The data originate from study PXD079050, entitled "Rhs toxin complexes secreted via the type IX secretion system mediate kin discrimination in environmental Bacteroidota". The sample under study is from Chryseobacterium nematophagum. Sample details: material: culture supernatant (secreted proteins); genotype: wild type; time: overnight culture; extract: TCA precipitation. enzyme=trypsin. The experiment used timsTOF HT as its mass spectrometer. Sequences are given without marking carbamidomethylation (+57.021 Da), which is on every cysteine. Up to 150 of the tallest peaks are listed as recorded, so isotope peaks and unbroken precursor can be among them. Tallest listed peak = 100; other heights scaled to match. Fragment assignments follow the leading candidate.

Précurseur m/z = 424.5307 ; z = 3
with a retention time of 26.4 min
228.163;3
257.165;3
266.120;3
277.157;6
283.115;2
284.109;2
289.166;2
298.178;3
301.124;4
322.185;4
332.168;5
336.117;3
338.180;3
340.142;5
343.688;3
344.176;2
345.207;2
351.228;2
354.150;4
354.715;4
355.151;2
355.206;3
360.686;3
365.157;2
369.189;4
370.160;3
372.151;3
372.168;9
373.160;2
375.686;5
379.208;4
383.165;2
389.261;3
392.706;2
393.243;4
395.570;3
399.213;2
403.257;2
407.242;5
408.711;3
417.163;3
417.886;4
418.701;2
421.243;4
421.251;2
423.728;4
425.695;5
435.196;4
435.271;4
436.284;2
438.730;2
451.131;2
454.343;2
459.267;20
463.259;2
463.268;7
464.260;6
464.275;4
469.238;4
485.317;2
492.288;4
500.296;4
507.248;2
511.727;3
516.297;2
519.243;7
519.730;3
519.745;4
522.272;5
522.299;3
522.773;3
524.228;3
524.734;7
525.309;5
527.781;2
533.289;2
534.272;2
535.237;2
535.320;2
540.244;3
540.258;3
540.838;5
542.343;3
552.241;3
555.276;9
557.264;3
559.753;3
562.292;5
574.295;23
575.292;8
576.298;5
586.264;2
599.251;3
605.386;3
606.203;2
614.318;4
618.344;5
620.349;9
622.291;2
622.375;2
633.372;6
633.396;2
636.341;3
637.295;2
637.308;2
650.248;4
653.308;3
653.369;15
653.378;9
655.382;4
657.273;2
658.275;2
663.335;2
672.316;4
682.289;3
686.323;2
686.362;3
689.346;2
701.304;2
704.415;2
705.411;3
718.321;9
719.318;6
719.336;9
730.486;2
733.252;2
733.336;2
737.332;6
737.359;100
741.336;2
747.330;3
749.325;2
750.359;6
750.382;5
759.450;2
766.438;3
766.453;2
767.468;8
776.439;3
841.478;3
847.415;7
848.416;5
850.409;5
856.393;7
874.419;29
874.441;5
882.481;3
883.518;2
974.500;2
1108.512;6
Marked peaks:
737.359: y6
874.419: y7
574.295: y5
459.267: y4
372.168: int(AYH)
519.243: y8++
1108.512: y9
519.745: y8++ iso1
557.264: y5-NH3
336.117: int(YDG)
535.237: b4
289.166: y2
Best candidate: YAYHYDGLNR (secure, 99%)
Monoisotopic mass: 1270.5731 Da | Backbone bonds with an ion: 7 of 9 | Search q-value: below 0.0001 | Precursor neutral mass: 1270.570 Da | Residues the ladder does not order: G7-L8, N9-R10